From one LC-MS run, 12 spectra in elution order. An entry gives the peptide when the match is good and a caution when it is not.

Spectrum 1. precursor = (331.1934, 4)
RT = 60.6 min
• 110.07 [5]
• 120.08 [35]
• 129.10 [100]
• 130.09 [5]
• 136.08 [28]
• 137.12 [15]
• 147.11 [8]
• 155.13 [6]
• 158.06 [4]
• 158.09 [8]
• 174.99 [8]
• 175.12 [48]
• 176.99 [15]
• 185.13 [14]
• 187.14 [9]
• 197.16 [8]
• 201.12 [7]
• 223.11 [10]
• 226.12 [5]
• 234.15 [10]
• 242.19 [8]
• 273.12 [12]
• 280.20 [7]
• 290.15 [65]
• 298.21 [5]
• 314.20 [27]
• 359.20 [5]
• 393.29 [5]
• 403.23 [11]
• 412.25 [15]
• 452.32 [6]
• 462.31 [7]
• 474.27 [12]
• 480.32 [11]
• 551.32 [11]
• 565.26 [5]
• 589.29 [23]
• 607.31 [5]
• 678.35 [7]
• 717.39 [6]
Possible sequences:
* LKISYKDALDR | very high
Annotated peaks: 136.08 imm Y, 158.09 y_1-NH3+, 175.12 y_1+, 242.19 b_2+, 273.12 y_2-NH3+, 290.15 y_2+, 359.20 y_6++, 403.23 y_3+, 474.27 y_4+, 589.29 y_5+, 717.39 y_6+

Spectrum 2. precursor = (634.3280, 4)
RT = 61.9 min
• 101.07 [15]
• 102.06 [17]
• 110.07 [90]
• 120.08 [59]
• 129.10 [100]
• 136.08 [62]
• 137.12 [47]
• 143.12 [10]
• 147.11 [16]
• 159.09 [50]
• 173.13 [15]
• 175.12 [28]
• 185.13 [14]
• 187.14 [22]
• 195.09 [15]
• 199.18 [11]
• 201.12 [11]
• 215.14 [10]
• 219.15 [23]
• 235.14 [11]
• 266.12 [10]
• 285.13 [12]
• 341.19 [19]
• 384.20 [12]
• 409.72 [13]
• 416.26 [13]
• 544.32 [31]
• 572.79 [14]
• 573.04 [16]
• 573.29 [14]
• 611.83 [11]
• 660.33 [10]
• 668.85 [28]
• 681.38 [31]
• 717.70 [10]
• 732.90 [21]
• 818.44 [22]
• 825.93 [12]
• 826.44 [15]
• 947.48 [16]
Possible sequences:
* VFHGNESLWKNFKEHHQLQR | very high
Annotated peaks: 101.07 imm Q, 102.06 imm E, 110.07 imm H, 120.08 imm F, 159.09 imm W, 173.13 internal SL-CO, 175.12 y_1+, 195.09 internal HG, 201.12 internal SL, 219.15 a_2+, 266.12 internal HQ, 285.13 internal FH, 341.19 y_5++, 384.20 b_3+, 409.72 y_6++, 416.26 y_3+, 544.32 y_4+, 572.79 y_18++++, 573.04 y_18++++ iso1, 573.29 y_18++++ iso2, 611.83 y_9++, 660.33 y_10-NH3++, 668.85 y_10++, 681.38 y_5+, 717.70 y_17+++, 732.90 y_11++, 818.44 y_6+, 825.93 y_12++, 826.44 y_12++ iso1, 947.48 y_7+

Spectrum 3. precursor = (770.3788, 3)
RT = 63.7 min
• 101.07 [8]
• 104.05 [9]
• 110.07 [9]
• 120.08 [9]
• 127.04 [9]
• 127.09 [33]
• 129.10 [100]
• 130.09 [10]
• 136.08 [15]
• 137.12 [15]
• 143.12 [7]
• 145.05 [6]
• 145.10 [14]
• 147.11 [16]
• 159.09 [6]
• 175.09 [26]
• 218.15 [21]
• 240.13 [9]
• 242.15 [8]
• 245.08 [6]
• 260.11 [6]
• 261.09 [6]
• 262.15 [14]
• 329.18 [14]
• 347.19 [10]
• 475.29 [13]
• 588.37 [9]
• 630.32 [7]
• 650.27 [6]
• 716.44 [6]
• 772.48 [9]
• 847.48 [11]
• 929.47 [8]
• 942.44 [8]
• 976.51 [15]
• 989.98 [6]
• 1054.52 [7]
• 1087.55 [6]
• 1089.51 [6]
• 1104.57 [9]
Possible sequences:
* AMKDEEKMELQEMQLKEAK | low
* AMKDEEKMEIQEMQLKEAK | low
Leucine and isoleucine cannot be told apart here.
Annotated peaks, taking the likeliest candidate: 101.07 imm Q, 104.05 imm M, 129.10 y_1-H2O+, 130.09 y_1-NH3+, 147.11 y_1+, 175.09 a_2+, 218.15 y_2+, 329.18 y_3-H2O+, 347.19 y_3+, 475.29 y_4+, 588.37 y_5+, 716.44 y_6+, 847.48 y_7+, 976.51 y_8+, 989.98 y_16++, 1087.55 y_9-NH3+, 1104.57 y_9+

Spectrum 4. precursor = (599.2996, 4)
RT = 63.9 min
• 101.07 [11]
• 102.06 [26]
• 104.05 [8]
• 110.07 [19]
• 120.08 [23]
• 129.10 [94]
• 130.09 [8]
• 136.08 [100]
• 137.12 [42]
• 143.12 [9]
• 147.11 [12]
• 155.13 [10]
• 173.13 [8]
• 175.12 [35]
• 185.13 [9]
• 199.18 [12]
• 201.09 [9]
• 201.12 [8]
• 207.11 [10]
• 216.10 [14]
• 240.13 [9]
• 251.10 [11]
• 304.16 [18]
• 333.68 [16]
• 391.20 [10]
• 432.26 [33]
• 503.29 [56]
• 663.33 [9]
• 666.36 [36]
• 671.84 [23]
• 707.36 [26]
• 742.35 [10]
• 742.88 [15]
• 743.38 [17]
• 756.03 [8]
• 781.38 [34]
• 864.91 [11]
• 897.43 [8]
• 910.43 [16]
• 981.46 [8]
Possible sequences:
* KSQEKPREIMDAAEDYAKER | very high
Annotated peaks: 101.07 imm Q, 102.06 imm E, 104.05 imm M, 136.08 imm Y, 175.12 y_1+, 201.09 internal AE, 216.10 internal SQ, 304.16 y_2+, 333.68 y_5++, 391.20 y_6++, 432.26 y_3+, 503.29 y_4+, 663.33 b_11-NH3++, 666.36 y_5+, 671.84 b_11++, 707.36 b_12++, 742.35 internal PREIMD, 742.88 b_13++, 743.38 b_13++ iso1, 756.03 y_19+++, 781.38 y_6+, 864.91 b_15++, 897.43 y_15++, 910.43 y_7+, 981.46 y_8+

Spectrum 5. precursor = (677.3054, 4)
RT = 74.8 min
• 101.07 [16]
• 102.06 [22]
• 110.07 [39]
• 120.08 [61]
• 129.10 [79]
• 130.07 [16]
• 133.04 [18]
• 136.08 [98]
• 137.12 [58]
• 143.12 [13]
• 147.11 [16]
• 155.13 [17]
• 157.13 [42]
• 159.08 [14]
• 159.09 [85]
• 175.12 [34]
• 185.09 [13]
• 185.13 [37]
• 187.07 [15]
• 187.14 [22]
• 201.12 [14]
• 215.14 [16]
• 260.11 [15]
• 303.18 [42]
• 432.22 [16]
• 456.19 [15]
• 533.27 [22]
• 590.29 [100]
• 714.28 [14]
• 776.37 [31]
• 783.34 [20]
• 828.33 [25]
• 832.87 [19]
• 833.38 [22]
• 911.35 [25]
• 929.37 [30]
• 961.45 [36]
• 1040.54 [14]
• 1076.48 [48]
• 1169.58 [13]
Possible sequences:
* FN[+0.9840]AHGDANTIVC[+57.0215]NSKDGGAWGTEQR | high
* FNAHGDAN[+0.9840]TIVC[+57.0215]NSKDGGAWGTEQR | very low
These differ only in where the modification sits.
Annotated peaks, taking the likeliest candidate: 101.07 imm Q, 102.06 imm E, 110.07 imm H, 120.08 imm F, 133.04 imm C(cam), 159.08 internal GT, 159.09 imm W, 175.12 y_1+, 187.07 internal N[+0.9840]A, 187.14 internal TI-CO, 215.14 internal TI, 260.11 internal VC[+57.0215], 303.18 y_2+, 432.22 y_3+, 456.19 b_9-H2O++, 533.27 y_4+, 590.29 y_5+, 714.28 b_7+, 776.37 y_6+, 783.34 y_14++, 828.33 b_8+, 832.87 y_15++, 833.38 y_15++ iso1, 929.37 b_9+, 961.45 y_9+, 1076.48 y_10+

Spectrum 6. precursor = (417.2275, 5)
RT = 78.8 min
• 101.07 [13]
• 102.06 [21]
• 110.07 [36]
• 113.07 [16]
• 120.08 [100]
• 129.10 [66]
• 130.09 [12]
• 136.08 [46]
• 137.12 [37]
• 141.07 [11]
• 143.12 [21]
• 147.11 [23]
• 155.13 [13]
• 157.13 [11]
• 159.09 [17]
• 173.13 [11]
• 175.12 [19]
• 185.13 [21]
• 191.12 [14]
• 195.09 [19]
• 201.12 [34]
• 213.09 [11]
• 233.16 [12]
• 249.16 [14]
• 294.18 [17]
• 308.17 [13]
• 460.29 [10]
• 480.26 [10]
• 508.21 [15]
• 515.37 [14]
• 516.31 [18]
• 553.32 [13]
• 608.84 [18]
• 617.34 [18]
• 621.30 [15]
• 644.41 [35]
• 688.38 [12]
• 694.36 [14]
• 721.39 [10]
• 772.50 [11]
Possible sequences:
* LGHPDTLN[+0.9840]QGEFKELVRK | moderate
* LGHPDTLNQ[+0.9840]GEFKELVRK | very low
These differ only in where the modification sits.
Annotated peaks, taking the likeliest candidate: 101.07 imm Q, 102.06 imm E, 110.07 imm H, 120.08 imm F, 129.10 y_1-H2O+, 130.09 y_1-NH3+, 143.12 a_2+, 147.11 y_1+, 213.09 internal PD, 308.17 b_3+, 460.29 y_7++, 515.37 y_4+, 553.32 y_9++, 608.84 y_10-NH3++, 621.30 b_6+, 644.41 y_5+, 772.50 y_6+

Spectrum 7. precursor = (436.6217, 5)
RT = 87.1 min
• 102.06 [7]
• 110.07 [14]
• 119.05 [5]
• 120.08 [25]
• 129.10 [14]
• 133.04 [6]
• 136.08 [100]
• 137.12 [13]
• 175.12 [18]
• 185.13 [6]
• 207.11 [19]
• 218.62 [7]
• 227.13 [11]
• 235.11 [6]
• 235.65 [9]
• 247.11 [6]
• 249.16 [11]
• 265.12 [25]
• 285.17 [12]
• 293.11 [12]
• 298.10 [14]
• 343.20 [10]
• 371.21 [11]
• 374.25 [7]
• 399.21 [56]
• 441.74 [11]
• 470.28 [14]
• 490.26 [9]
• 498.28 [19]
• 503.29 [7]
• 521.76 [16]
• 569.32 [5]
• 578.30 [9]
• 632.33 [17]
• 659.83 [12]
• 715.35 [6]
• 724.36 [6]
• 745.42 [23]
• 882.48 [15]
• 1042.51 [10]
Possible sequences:
* RQNVAYEYLC[+57.0215]HLEEAKR | very high
Annotated peaks: 102.06 imm E, 110.07 imm H, 133.04 imm C(cam), 136.08 imm Y, 175.12 y_1+, 207.11 internal AY-CO, 235.11 internal AY, 265.12 internal YE-CO, 285.17 b_2+, 293.11 internal YE, 298.10 internal C[+57.0215]H, 371.21 a_3+, 374.25 y_3+, 399.21 b_3+, 441.74 y_7++, 470.28 a_4+, 498.28 b_4+, 503.29 y_4+, 521.76 y_8++, 569.32 b_5+, 578.30 y_9++, 632.33 y_5+, 659.83 y_10++, 715.35 b_6-NH3+, 724.36 y_11++, 745.42 y_6+, 882.48 y_7+, 1042.51 y_8+

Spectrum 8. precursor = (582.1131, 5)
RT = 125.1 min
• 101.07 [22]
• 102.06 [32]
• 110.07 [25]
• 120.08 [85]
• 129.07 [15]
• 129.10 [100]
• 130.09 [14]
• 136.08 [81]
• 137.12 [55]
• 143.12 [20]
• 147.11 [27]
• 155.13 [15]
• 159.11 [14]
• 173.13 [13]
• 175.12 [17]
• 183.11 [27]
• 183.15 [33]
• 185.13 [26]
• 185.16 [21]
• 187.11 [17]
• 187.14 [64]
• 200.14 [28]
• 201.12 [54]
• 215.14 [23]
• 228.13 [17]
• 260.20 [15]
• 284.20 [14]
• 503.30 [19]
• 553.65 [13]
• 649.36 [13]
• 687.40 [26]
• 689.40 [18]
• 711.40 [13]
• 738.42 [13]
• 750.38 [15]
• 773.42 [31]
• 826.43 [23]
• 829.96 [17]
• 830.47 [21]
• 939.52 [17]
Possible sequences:
* EVSGIKAAYEAELGDARKTLDSVAKER | low
Annotated peaks: 102.06 a_1+, 136.08 imm Y, 175.12 y_1+, 201.12 a_2+, 503.30 y_4+, 553.65 y_15+++, 687.40 y_12++, 689.40 y_6+, 738.42 b_8-H2O+, 773.42 y_14++, 829.96 y_15++, 830.47 y_15++ iso1

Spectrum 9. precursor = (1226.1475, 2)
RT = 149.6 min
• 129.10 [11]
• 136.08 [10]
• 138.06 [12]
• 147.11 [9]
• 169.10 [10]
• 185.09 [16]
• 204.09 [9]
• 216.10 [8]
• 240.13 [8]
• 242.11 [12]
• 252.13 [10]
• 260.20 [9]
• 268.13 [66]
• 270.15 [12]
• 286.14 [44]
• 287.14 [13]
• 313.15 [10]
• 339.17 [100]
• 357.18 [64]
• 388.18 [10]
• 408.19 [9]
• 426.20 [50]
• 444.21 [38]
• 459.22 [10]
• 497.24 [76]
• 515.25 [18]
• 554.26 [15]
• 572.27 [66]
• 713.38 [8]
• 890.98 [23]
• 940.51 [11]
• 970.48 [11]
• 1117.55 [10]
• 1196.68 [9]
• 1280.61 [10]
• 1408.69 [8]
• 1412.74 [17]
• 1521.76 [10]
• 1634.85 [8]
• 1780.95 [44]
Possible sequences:
* [+42.0106]-AATASAGVPATVSEKQEFYQLLK | very high
Annotated peaks: 129.10 y_1-H2O+, 136.08 imm Y, 147.11 y_1+, 169.10 internal PA, 185.09 b_2+, 216.10 internal SAG, 252.13 internal PAT-H2O, 260.20 y_2+, 268.13 b_3-H2O+, 270.15 internal PAT, 286.14 b_3+, 339.17 b_4-H2O+, 357.18 b_4+, 426.20 b_5-H2O+, 444.21 b_5+, 497.24 b_6-H2O+, 515.25 b_6+, 554.26 b_7-H2O+, 572.27 b_7+, 890.98 y_15++, 940.51 y_7+, 1412.74 y_11+, 1780.95 y_15+

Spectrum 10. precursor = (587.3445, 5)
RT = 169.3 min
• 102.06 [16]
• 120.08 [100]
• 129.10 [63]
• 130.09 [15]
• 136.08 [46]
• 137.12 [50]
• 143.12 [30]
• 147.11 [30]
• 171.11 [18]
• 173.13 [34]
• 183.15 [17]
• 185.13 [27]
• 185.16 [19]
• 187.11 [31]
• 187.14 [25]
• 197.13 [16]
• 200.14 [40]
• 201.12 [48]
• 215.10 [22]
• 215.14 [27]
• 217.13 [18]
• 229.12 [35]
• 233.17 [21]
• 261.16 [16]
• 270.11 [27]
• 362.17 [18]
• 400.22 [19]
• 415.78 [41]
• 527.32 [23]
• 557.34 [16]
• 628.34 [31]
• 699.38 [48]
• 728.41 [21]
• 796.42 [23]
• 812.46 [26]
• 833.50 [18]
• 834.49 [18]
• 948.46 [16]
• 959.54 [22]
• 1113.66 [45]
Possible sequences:
* AKDIVPGDIVEIAVGDKVPADIRLTSIK | low
Annotated peaks: 102.06 imm E, 129.10 y_1-H2O+, 130.09 y_1-NH3+, 147.11 y_1+, 200.14 b_2+, 415.78 y_7++, 527.32 b_5+, 557.34 y_10++, 796.42 b_8+, 1113.66 y_10+

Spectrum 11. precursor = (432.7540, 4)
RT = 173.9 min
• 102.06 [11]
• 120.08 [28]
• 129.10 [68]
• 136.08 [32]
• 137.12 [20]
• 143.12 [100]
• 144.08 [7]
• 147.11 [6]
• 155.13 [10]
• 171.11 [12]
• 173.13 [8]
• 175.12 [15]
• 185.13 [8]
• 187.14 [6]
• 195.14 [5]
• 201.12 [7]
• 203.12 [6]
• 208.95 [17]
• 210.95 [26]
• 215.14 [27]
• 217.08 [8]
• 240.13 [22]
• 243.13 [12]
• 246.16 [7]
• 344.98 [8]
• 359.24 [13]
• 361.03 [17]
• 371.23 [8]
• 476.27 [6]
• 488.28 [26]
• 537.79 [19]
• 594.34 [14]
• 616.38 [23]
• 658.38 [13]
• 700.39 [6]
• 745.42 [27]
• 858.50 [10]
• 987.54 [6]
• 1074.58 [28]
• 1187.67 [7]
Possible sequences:
* GILEKISEIEKEIAR | very high
Annotated peaks: 102.06 imm E, 143.12 a_2+, 171.11 b_2+, 173.13 internal IS-CO, 175.12 y_1+, 185.13 internal IA, 201.12 internal IS, 215.14 internal LE-CO, 217.08 internal SE, 243.13 internal LE, 246.16 y_2+, 359.24 y_3+, 371.23 b_7++, 488.28 y_4+, 537.79 y_9++, 594.34 y_10++, 616.38 y_5+, 658.38 y_11++, 745.42 y_6+, 858.50 y_7+, 987.54 y_8+, 1074.58 y_9+, 1187.67 y_10+

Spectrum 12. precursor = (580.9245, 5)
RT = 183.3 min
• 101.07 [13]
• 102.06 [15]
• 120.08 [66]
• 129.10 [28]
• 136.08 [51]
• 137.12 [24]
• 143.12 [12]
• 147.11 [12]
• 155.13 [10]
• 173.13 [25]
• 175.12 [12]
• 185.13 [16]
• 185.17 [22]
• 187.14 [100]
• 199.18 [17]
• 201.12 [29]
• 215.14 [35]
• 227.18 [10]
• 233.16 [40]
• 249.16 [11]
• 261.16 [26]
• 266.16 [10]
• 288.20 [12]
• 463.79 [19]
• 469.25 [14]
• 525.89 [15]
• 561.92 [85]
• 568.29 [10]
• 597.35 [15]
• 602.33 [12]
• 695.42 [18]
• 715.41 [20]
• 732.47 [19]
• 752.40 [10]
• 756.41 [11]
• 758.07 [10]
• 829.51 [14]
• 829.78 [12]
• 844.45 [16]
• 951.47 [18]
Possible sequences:
* TIVTTLQDSIRKVTEENKELANELR | high
Annotated peaks: 101.07 imm Q, 102.06 imm E, 175.12 y_1+, 187.14 a_2+, 215.14 b_2+, 288.20 y_2+, 602.33 y_5+, 715.41 y_6+, 758.07 y_19+++, 844.45 y_7+

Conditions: The analysed material came from Homo sapiens. Deep proteomic profiling of 40 formalin-fixed paraffin-embedded breast tumours of three subtypes (oestrogen/progesterone receptor positive, Her2 positive and triple negative) to find subtype-specific protein networks and a predictive protein signature. Each tumour was spiked with a heavy-labelled super-SILAC mix of breast cell lines and fractionated into about six peptide fractions. The super-SILAC mix was also run alone. Recorded for this sample: material: breast tumour tissue (FFPE) spiked with super-SILAC mix. Enzyme: trypsin. Fragmentation | HCD.